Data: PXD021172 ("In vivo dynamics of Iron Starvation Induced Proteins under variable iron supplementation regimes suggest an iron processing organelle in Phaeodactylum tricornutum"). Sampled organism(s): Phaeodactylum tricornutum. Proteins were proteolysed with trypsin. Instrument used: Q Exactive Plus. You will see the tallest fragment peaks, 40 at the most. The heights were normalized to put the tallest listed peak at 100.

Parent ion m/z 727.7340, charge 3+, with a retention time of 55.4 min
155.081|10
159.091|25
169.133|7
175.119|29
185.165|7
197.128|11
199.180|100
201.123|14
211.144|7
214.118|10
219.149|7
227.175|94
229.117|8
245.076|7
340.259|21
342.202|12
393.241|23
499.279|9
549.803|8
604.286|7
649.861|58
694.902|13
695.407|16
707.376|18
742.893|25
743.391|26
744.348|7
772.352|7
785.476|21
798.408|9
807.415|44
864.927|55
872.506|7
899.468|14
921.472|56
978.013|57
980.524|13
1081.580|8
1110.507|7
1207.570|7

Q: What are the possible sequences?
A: IIILDEADTVTPDAQAALRR
Match confidence: very high, 99%
Competing matches: none in contention

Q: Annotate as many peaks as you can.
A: 175.119 y1 +R; 785.476 y7; 393.241 y7^2; 499.279 y9^2 +PD; 549.803 y10^2 +T; 649.861 y12^2 +TV; 707.376 y13^2 +D; 742.893 y14^2 +A; 807.415 y15^2 +E; 864.927 y16^2 +D; 921.472 y17^2 +L; 978.013 y18^2 +I; 227.175 b2 +II; 340.259 b3 +I; 980.524 y9-17; 1081.580 y10-17; 798.408 y15-18^2; 199.180 a2; 201.123 int TV; 229.117 int LD; 245.076 int DE; 342.202 int ILD; 743.391 y14^2 13C